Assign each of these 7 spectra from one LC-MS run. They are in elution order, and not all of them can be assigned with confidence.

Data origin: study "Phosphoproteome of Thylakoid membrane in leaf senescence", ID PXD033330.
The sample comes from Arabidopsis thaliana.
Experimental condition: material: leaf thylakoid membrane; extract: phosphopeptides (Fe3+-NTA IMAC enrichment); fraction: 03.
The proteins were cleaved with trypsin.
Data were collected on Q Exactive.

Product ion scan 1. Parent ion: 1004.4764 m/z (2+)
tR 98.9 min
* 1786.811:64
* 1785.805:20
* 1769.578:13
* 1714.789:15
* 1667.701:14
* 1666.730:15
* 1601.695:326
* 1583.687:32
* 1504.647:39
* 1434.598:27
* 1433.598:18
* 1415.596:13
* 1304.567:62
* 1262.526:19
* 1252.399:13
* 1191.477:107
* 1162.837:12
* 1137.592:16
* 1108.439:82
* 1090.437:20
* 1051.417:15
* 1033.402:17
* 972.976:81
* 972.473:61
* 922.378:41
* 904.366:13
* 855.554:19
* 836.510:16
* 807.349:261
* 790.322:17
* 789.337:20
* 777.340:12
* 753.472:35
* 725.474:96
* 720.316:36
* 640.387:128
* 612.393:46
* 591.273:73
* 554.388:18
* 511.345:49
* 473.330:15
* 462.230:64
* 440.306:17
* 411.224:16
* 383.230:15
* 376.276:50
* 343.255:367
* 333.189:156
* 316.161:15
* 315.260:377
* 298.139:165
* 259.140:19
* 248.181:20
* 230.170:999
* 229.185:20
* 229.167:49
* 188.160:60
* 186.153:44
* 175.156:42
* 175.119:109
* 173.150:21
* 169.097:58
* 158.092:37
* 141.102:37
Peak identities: 230.170: intact tag; 315.260: a1; 343.255: b1; 1601.695: y15-CH4SO; 807.349: y7; 298.139: internal PAE; 333.189: y3; 640.387: b4; 175.119: y1; 1191.477: y11-CH4SO; 725.474: a5; 1108.439: y10; 972.976: precursor-CH4SO 2+ M+1; 591.273: y5; 462.230: y4; 1304.567: y12-CH4SO; 972.473: precursor-CH4SO 2+; 169.097: internal PA; 511.345: b3; 612.393: a4; 922.378: y8; 1504.647: y14-CH4SO; 158.092: y1-NH3; 141.102: internal PA-CO; 720.316: y6; 753.472: b5; 1434.598: y13-CH4SO M+1; 1090.437: y10-H2O; 789.337: y7-H2O; 259.140: y2-NH3; 1433.598: y13-CH4SO; 440.306: b2; 1033.402: y9-H2O; 790.322: y7-NH3; 836.510: b6-CH4SO; 411.224: internal PAEI; 316.161: y3-NH3; 1051.417: y9; 904.366: y8-H2O
Likeliest peptide: [+229.1629]-LPAEIM[+15.9949]GEDSEEEGTR (confident)
Mass error: +3.8 ppm; Bond coverage: 14 of 15; Protein match: Probable folate-biopterin transporter 5 (At5g25040, F4KIL8); Organism: Arabidopsis thaliana

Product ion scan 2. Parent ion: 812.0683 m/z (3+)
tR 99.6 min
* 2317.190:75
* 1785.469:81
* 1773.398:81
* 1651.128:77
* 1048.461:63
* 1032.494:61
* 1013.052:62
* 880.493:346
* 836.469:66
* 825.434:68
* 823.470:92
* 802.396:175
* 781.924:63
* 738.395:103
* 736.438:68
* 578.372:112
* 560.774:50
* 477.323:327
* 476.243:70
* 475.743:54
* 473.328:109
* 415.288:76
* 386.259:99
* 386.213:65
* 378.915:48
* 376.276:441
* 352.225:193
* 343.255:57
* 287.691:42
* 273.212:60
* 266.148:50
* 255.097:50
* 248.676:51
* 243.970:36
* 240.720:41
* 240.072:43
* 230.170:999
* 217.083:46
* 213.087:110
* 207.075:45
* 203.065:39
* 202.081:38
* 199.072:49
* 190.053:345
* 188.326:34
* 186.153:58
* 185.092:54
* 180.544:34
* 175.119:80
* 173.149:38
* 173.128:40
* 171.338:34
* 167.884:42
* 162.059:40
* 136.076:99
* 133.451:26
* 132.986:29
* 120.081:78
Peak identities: 230.170: intact tag; 376.276: y1; 880.493: y7; 190.053: b1; 477.323: y2; 802.396: b5-H3PO4; 578.372: y3; 823.470: y6; 736.438: y5; 255.097: b2-CH4SO; 162.059: a1; 202.081: internal GSG
Likeliest peptide: [+42.0106]-M[+15.9949]EGK[+229.1629]S[+79.9663]PDLESIGSGTTTK[+229.1629] (tentative) or [+42.0106]-M[+15.9949]EGK[+229.1629]SPDLES[+79.9663]IGSGTTTK[+229.1629] (tentative)
Same sequence; the site is what is uncertain.

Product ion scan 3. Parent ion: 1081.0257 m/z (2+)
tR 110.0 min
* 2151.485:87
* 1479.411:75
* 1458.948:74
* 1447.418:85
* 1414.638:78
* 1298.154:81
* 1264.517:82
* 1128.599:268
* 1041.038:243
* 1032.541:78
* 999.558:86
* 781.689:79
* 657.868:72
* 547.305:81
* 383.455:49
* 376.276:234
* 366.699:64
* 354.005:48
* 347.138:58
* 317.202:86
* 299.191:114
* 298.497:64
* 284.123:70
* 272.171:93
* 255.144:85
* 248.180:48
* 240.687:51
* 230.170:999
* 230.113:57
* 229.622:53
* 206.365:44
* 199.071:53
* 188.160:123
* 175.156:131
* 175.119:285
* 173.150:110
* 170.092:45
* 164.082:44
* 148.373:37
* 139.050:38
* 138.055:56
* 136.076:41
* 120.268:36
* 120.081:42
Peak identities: 230.170: intact tag; 175.119: y1; 1128.599: y10; 272.171: y2; 317.202: b1; 999.558: y9; 255.144: y2-NH3; 547.305: b3-H3PO4; 120.081: imm. F
Likeliest peptide: [+229.1629]-SFT[+79.9663]SSVDEATITQVNPR (tentative) or [+229.1629]-SFTS[+79.9663]SVDEATITQVNPR (doubtful) or [+229.1629]-SFTSS[+79.9663]VDEATITQVNPR (doubtful) or [+229.1629]-S[+79.9663]FTSSVDEATITQVNPR (doubtful)
Same sequence; the site is what is uncertain.

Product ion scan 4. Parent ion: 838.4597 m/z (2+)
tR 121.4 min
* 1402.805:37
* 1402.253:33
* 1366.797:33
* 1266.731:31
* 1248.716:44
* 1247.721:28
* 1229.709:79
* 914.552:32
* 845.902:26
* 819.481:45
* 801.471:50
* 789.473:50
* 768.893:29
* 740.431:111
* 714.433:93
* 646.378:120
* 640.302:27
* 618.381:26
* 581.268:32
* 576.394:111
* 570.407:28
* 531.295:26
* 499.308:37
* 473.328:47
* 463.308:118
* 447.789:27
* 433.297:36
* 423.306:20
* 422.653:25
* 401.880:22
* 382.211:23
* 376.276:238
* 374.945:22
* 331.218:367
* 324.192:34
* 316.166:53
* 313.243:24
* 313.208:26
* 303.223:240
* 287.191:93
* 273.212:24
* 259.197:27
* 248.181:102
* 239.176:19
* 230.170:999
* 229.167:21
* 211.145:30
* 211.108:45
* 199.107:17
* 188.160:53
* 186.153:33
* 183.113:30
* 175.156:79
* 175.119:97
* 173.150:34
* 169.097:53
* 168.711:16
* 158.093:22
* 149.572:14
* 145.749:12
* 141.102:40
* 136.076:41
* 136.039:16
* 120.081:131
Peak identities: 230.170: intact tag; 331.218: b1; 303.223: a1; 376.276: y1; 120.081: imm. F; 646.378: b4; 463.308: y2; 576.394: y3; 316.166: internal PAF; 789.473: precursor-H3PO4 2+; 819.481: y6-H3PO4; 499.308: b3; 1247.721: y10-H3PO4; 618.381: a4
Likeliest peptide: [+229.1629]-TPAFLS[+79.9663]SSLSK[+229.1629] (tentative) or [+229.1629]-TPAFLSS[+79.9663]SLSK[+229.1629] (doubtful) or [+229.1629]-TPAFLSSS[+79.9663]LSK[+229.1629] (doubtful)
Same sequence; the site is what is uncertain.

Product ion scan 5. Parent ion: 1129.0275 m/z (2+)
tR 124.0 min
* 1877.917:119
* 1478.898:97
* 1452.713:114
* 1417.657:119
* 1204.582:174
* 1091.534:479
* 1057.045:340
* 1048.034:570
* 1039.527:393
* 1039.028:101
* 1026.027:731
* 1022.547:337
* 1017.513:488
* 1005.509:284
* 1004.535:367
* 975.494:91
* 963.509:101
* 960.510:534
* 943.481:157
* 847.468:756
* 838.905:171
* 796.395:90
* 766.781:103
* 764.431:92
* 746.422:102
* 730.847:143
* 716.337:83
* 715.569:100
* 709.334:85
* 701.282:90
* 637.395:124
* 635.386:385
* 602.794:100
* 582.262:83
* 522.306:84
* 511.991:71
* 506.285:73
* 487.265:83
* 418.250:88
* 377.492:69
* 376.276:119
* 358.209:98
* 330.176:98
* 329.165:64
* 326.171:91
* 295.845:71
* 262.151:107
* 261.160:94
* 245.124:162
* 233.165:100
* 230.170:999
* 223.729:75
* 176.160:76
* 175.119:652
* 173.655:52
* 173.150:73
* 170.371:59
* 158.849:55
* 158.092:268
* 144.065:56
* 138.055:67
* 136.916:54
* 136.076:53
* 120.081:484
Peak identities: 230.170: intact tag; 847.468: y7-CH4SO; 175.119: y1; 120.081: imm. F; 1091.534: y9-CH4SO; 635.386: y5; 1004.535: b7-H3PO4; 158.092: y1-NH3; 245.124: y2-NH3; 262.151: y2; 746.422: y6-H2O; 358.209: y3-NH3; 764.431: y6; 418.250: b2; 522.306: y4
Likeliest peptide: [+229.1629]-STS[+79.9663]RVFDEDM[+15.9949]EIFISR (fairly confident) or [+229.1629]-ST[+79.9663]SRVFDEDM[+15.9949]EIFISR (doubtful) or [+229.1629]-S[+79.9663]TSRVFDEDM[+15.9949]EIFISR (doubtful)
Same sequence; the site is what is uncertain.
Mass error: +3.0 ppm; Bond coverage: 6 of 15

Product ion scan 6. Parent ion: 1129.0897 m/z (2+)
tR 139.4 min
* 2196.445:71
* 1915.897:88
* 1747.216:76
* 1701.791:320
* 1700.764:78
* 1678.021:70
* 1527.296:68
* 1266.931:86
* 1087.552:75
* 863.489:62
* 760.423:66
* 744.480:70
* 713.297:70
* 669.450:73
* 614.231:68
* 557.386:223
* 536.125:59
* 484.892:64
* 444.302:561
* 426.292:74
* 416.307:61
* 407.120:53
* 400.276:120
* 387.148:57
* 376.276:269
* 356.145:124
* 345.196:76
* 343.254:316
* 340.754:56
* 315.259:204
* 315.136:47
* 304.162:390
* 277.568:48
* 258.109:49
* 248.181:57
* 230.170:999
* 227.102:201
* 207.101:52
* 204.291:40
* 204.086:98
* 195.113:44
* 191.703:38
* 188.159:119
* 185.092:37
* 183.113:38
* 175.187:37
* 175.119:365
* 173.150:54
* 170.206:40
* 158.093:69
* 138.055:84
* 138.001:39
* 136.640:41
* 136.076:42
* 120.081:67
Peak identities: 230.170: intact tag; 444.302: b2; 304.162: y2; 175.119: y1; 343.254: b1; 557.386: b3; 315.259: a1; 356.145: internal PEE; 426.292: b2-H2O; 713.297: internal PEEEEV; 158.093: y1-NH3; 614.231: internal PEEEE; 416.307: a2
Likeliest peptide: [+229.1629]-LTIPEEEEVLVVEEDER (fairly confident)
Mass error: +3.2 ppm; Bond coverage: 5 of 16; Protein match: High affinity nitrate transporter 2.7 (NRT2.7, Q9LYK2); Organism: Arabidopsis thaliana

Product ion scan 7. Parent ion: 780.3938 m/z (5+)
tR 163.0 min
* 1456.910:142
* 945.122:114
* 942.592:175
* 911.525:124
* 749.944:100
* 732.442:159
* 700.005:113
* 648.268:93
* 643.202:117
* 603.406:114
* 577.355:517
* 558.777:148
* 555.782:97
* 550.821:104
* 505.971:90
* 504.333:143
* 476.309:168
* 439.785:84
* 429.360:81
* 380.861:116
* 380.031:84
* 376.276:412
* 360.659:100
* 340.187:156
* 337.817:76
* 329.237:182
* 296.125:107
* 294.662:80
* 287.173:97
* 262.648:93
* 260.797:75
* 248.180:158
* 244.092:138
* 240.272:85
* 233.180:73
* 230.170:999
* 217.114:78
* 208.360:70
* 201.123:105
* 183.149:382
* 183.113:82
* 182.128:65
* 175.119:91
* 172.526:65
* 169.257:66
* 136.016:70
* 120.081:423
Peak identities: 230.170: intact tag; 577.355: b3; 120.081: imm. F; 376.276: y1; 329.237: b1; 942.592: y6; 476.309: b2; 732.442: y4; 340.187: internal PIE; 504.333: y2; 603.406: y3
Likeliest peptide: [+229.1629]-VFTPS[+79.9663]EDEQVSAAEEALVTETVNEAPIEVQK[+229.1629] (leaning)